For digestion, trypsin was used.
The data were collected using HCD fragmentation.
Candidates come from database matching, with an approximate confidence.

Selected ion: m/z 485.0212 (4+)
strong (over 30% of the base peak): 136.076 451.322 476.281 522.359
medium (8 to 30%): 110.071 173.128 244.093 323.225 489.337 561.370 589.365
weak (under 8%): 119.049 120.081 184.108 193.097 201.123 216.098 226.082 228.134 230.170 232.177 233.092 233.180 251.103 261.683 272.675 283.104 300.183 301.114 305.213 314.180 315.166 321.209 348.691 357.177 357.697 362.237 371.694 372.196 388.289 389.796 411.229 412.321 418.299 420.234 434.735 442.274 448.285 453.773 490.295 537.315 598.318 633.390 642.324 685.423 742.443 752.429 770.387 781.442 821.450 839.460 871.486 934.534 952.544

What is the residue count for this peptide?
The peptide has 12 residues.

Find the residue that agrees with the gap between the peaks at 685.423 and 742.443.
The gap equals 57.020 and corresponds to glycine (G), which has a residue mass of 57.021.

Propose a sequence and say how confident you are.
[TMTpro]-GNIYSLNEGYAK[TMTpro] [99%]

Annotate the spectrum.
451.322 y1, 522.359 y2, 261.683 y2²⁺, 685.423 y3, 742.443 y4, 871.486 y5, 362.237 b1, 476.281 b2, 589.365 b3, 752.429 b4, 839.460 b5, 952.544 b6, 821.450 b5-H2O, 934.534 b6-H2O, 448.285 a2, 561.370 a3, 173.128 internal SL-CO, 201.123 internal SL, 216.098 internal NE-CO, 226.082 internal NE-H2O, 228.134 internal NI, 233.092 internal YS-H2O, 244.093 internal NE, 251.103 internal YS, 283.104 internal NEG-H2O, 301.114 internal NEG, 315.166 internal SLN, 357.177 internal LNE, 136.076 immonium Y, 305.213 tag ion

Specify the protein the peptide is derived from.
Fructose-1,6-bisphosphatase 1 (Fbp1, Q9QXD6), residues 207 to 218 (other genes whose proteins hold it: 1).

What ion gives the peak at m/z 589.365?
m/z 589.365 is b3: the first 3 residues (GNI), charge 1+.

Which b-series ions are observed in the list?
b1, b2, b3, b4, b5 and b6.

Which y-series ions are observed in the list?
y1, y2, y3, y4 and y5.